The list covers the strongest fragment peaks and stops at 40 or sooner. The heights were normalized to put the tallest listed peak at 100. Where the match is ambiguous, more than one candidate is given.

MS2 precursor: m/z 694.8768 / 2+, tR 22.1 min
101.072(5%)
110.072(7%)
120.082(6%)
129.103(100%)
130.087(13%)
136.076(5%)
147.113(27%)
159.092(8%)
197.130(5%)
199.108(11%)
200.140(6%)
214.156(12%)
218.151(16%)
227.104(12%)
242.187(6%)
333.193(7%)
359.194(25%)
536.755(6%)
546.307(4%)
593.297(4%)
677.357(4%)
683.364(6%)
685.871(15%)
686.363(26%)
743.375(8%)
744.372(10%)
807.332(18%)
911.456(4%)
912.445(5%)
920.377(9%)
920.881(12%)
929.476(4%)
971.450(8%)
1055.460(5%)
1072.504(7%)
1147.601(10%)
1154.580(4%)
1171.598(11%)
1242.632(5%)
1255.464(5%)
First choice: QISSLRDEIEAK
P(correct): 90%
Calculated mass: 1387.7307 Da | Precursor mass error: +6.0 ppm | Share of listed intensity explained: 57% | Cleavages seen: 4 of 11 | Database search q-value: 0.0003 | Measured neutral mass: 1387.739 Da
Assignments: 147.113 is y1, 218.151 is y2, 1147.601 is y10, 929.476 is b8, 1171.598 is b10, 1242.632 is b11, 129.103 is y1-H2O, 130.087 is y1-NH3, 200.140 is y2-H2O, 911.456 is b8-H2O, 912.445 is b8-NH3, 1154.580 is b10-NH3, 101.072 is a1, 214.156 is a2, 685.871 is precursor-H2O(2+), 686.363 is precursor-NH3(2+)

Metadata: The sample material stems from Equus caballus. The sample: material: airway mucus from bronchoalveolar lavage fluid; extract: Alcian Blue precipitated mucus pellet, FASP tryptic digest. Digestion enzyme: trypsin. Spectra were acquired by HCD fragmentation; the instrument was Q Exactive HF.